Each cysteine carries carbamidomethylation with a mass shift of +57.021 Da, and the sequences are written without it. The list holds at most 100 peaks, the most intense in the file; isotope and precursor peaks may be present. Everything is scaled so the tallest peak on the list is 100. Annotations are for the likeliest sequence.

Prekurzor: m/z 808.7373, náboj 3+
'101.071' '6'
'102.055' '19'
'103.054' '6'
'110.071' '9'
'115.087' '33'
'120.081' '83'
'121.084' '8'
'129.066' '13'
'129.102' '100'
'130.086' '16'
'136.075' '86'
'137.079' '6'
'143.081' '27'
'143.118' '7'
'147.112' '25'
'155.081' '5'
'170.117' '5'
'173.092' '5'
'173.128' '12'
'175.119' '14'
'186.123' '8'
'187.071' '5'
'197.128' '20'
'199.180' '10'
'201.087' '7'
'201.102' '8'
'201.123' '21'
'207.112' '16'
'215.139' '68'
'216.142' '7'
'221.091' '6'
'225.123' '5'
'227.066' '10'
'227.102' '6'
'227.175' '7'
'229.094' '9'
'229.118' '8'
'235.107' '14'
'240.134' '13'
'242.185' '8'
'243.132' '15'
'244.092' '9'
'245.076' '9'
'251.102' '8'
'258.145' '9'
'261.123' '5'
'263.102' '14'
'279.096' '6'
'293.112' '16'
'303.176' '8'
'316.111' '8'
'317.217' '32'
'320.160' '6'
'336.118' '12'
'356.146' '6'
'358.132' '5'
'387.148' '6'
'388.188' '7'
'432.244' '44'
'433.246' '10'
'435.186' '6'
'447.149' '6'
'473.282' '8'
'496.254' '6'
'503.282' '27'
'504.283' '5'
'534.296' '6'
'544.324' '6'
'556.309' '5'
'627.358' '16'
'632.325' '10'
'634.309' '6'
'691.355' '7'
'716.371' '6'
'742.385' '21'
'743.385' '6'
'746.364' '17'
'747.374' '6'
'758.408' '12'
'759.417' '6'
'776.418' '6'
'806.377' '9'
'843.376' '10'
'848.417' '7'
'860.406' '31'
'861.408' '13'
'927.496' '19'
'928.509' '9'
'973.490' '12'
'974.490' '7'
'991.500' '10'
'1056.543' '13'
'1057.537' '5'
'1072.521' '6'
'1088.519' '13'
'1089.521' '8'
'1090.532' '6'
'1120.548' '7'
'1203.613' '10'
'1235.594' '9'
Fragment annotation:
147.112  y1
317.217  y3
432.244  y4
503.282  y5
632.325  y6
746.364  y7
860.406  y8
973.490  y9
1088.519  y10
1235.594  y11
243.132  b2
776.418  b6
129.102  y1-H2O
130.086  y1-NH3
242.185  y2-H2O
843.376  y8-NH3
225.123  b2-H2O
388.188  b3-H2O
758.408  b6-H2O
1072.521  b9-H2O
102.055  a1
215.139  a2
173.092  int EA-CO
187.071  int EG
201.087  int EA
201.123  int DI-CO
229.094  int NN
229.118  int DI
235.107  int FD-CO
240.134  int EK-H2O
244.092  int NE
258.145  int EK
263.102  int FD
293.112  int YE
316.111  int EAN[Deamidated]
358.132  int NNE
101.071  imm. Q
120.081  imm. F
136.075  imm. Y
121.084  imm. F isotope
137.079  imm. Y isotope
216.142  a2 isotope
433.246  y4 isotope
504.283  y5 isotope
747.374  y7 isotope
759.417  b6-H2O isotope
861.408  y8 isotope
974.490  y9 isotope
1089.521  y10 isotope
1090.532  y10 2nd isotope
Peptide call: EIYEKIQEGVFDINNEAN[Deamidated]GIK (prob. 0.99)
PTMs: deamidation on N18 | Calculated mass: 2423.1856 Da | Precursor error: +1.8 ppm | Explained intensity: 65% | Cleavages seen: 12 of 20 | Neutral mass: 2423.190 Da | Stretches of unproven order: E1-I2, Y3-I6, Q7-V10, G19-I20

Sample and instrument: Sample species: Homo sapiens. Sample conditions: material: primary fibroblasts; treatment: untreated control; extract: cytoplasmic fraction; method: LC-MS/MS data-dependent, Q Exactive, label-free. enzyme=trypsin. Fragmented by HCD.